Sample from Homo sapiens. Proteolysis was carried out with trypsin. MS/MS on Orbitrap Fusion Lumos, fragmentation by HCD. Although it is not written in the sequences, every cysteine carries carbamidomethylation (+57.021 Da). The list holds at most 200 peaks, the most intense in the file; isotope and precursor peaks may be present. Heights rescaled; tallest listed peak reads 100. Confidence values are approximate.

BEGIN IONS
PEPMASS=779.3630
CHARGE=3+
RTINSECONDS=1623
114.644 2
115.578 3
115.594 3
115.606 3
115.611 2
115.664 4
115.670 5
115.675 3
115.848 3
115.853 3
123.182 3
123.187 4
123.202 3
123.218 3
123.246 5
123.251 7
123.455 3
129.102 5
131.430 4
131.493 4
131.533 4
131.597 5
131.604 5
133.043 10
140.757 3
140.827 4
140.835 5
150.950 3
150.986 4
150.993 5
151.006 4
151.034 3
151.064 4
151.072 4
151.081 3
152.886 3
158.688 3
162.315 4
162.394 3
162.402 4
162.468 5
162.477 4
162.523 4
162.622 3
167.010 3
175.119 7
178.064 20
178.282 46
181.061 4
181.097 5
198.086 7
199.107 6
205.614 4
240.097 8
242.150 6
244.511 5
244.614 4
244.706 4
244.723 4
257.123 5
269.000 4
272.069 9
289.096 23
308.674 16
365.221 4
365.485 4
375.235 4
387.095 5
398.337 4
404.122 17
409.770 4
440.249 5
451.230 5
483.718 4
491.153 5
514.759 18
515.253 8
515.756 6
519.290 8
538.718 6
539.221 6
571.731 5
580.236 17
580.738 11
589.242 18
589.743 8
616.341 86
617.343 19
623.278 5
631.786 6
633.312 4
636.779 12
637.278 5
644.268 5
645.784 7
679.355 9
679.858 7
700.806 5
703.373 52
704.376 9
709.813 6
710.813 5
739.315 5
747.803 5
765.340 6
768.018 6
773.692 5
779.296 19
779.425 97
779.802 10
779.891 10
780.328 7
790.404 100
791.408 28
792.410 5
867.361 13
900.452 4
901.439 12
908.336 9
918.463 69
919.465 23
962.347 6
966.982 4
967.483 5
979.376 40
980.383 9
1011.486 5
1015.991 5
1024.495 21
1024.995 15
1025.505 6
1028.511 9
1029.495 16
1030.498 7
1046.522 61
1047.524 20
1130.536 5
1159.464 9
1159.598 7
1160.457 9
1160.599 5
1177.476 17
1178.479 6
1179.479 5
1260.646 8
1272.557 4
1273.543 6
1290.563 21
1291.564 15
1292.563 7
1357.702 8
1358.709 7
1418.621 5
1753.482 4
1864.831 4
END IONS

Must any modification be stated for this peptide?
None to report.

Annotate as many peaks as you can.
a1	133.04
y1	175.12
int(PT-H2O)	181.10
int(PT)	199.11
int(IQ)	242.15
int(QQ)	257.12
b2-NH3	272.07
b2	289.10
y6++	308.67
y3	375.24
b3-NH3	387.10
b3	404.12
int(PTIQ)	440.25
b4	491.15
y10-H2O++	514.76
y10-NH3++	515.25
y10-NH3++ iso1	515.76
y5	519.29
b10++	538.72
b10++ iso1	539.22
b11-H2O++	580.24
b11-H2O++ iso1	580.74
b11++	589.24
b11++ iso1	589.74
y6	616.34
y6 iso1	617.34
b12-H2O++	636.78
b12-H2O++ iso1	637.28
b12++	645.78
y13++	679.36
y13++ iso1	679.86
b13-H2O++	700.81
y7	703.37
y7 iso1	704.38
b13++	709.81
precursor-NH3+++	773.69
y8	790.40
y8 iso1	791.41
y8 iso2	792.41
y9-H2O	900.45
y9-NH3	901.44
b8	908.34
y9	918.46
y9 iso1	919.47
b9-NH3	962.35
y19++	966.98
y19++ iso1	967.48
b9	979.38
b9 iso1	980.38
y20-NH3++	1015.99
y20++	1024.50
y20++ iso1	1025.00
y20++ iso2	1025.51
y10-H2O	1028.51
y10-NH3	1029.50
y10-NH3 iso1	1030.50
y10	1046.52
y10 iso1	1047.52
b11-H2O	1159.46
y11	1159.60
b11-NH3	1160.46
y11 iso1	1160.60
b11	1177.48
b11 iso1	1178.48
b11 iso2	1179.48
y12	1260.65
b12-H2O	1272.56
b12-NH3	1273.54
b12	1290.56
b12 iso1	1291.56
b12 iso2	1292.56
y13	1357.70
y13 iso1	1358.71
b13	1418.62

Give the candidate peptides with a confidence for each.
CQDSSSKDAPTIQQSSPGSSLR, 0.99

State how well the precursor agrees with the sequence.
Error -1.6 ppm vs. calculated m/z 779.3643.

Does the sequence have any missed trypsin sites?
1, C-terminal to K7.